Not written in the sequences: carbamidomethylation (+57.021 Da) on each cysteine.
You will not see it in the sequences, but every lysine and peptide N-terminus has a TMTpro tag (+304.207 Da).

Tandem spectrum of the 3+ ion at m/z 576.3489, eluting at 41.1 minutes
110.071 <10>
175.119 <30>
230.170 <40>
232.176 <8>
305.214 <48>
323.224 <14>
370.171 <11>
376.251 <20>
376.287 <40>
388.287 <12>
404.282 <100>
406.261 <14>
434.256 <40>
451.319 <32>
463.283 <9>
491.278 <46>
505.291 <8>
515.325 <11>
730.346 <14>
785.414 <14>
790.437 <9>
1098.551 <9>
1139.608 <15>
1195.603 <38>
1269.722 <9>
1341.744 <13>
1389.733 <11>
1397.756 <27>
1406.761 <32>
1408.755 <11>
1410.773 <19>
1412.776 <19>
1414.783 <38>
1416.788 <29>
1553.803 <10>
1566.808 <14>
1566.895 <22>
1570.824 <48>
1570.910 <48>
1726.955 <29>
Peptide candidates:
* TSTGRPLGTTK (60%)
Labelled peaks: 305.21 is tag ion, 451.32 is y1, 406.26 is b1, 790.44 is b5-NH3

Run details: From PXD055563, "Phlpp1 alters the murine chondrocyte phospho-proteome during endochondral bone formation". Sample: Mus musculus. Protease: trypsin. The experiment used Orbitrap Fusion Lumos as its mass spectrometer.